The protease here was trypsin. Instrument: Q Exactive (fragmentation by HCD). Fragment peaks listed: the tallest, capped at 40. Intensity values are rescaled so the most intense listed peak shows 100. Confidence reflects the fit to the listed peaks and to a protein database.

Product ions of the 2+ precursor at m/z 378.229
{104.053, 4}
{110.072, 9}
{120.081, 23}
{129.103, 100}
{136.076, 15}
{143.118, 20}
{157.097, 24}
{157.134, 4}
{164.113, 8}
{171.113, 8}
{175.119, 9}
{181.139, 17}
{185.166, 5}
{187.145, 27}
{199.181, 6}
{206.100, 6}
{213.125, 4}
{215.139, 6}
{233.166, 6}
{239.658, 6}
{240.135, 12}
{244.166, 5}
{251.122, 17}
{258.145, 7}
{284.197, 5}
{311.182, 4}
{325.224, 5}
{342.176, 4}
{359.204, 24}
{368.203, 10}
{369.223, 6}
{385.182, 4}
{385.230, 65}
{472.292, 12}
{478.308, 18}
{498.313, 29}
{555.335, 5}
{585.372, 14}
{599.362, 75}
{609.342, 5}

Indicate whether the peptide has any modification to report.
Affirmative: a heavy SILAC label on R7.

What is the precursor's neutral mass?
Taking the proton mass 1.00728 off the m/z and then multiplying by 2 gives 754.443 Da.

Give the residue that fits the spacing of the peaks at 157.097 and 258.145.
The residue matching the gap of 101.048 is threonine (T), residue mass 101.048.

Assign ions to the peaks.
y1 at 181.139, y3 at 385.230, y4 at 498.313, y5 at 599.362, b2 at 157.097, b3 at 258.145, y1-NH3 at 164.113, y2-NH3 at 311.182, y3-NH3 at 368.203, b3-H2O at 240.135, a2 at 129.103, precursor-H2O++ at 369.223, LG-CO internal at 143.118, LG internal at 171.113, TL-CO internal at 187.145, TL internal at 215.139, imm. F at 120.081

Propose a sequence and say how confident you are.
GVTLGFR[+6.0201] (95%)

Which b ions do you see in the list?
b2 and b3.

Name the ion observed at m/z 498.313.
m/z 498.313 represents y4, namely the last 4 residues (LGFR), charge 1+.